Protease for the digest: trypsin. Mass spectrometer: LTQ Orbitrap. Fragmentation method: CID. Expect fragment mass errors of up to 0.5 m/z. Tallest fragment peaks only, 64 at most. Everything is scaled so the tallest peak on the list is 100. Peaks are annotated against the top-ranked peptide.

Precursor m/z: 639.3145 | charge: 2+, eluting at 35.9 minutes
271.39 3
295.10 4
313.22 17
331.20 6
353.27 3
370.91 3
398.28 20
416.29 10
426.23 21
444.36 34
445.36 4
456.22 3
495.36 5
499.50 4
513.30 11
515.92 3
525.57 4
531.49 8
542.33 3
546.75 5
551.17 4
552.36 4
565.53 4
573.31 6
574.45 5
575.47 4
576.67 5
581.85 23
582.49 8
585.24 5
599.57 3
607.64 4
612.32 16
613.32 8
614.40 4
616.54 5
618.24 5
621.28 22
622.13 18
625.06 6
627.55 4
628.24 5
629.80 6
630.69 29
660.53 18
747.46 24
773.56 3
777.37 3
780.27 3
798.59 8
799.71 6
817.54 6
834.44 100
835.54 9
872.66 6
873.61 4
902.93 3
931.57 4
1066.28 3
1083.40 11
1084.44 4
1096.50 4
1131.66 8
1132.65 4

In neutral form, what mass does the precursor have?
From (m/z − 1.00728) × 2 we get 1276.614 Da.

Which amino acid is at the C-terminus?
K, lysine.

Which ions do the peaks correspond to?
834.44 (y8+ or b8+), 444.36 (y4+ or b4+), 630.69 (precursor-H2O++), 747.46 (y7+), 426.23 (b4-H2O+), 660.53 (y6+), 313.22 (b3-H2O+), 513.30 (b5-H2O+), 416.29 (a4+), 573.31 (y5+), 331.20 (b3+), 618.24 (b6+), 931.57 (b9+)

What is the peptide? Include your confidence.
ESNISSSEPTVK - 99%

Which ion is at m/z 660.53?
m/z 660.53, ion y6+, the last 6 residues (SEPTVK), charge 1+.